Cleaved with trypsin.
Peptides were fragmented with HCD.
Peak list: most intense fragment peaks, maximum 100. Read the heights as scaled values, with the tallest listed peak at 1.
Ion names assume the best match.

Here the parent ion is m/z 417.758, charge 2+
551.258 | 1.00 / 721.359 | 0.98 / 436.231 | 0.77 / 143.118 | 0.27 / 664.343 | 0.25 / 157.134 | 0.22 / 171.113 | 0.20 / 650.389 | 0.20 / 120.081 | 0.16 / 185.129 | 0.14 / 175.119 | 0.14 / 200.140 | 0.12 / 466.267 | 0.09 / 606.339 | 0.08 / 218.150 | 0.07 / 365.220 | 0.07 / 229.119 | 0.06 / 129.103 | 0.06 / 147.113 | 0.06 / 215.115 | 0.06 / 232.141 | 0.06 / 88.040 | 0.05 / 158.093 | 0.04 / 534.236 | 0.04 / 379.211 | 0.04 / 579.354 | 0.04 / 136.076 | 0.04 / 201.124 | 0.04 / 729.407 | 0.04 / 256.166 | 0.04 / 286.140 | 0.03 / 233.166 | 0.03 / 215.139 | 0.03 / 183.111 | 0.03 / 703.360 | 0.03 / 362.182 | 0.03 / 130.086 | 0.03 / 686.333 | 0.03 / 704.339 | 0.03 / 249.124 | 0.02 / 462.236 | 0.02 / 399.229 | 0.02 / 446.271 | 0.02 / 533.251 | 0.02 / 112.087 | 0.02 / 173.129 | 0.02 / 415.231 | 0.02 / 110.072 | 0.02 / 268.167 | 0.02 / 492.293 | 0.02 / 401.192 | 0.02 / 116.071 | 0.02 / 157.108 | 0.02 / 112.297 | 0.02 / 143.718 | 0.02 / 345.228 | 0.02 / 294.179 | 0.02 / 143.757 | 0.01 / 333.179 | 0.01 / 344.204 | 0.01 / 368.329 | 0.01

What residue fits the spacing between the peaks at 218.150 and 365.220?
Spacing 147.070 -> phenylalanine (F), residue mass 147.068.

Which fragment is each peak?
y1 +K = 147.113 | y2 +A = 218.150 | y3 +F = 365.220 | y4 +T = 466.267 | y5 +L = 579.354 | y6 +A = 650.389 | b2 +IA = 185.129 | b3 +A = 256.166 | y1-H2O = 129.103 | y1-NH3 = 130.086 | y2-H2O = 200.140 | y2-NH3 = 201.124 | a2 = 157.134 | imm F = 120.081

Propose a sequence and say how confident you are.
- IAALTFAK (99%)

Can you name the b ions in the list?
b2 and b3.

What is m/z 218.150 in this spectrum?
At m/z 218.150: y2, corresponding to the last 2 residues (AK), charge 1+.

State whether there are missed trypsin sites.
None present.

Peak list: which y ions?
y1, y2, y3, y4, y5 and y6.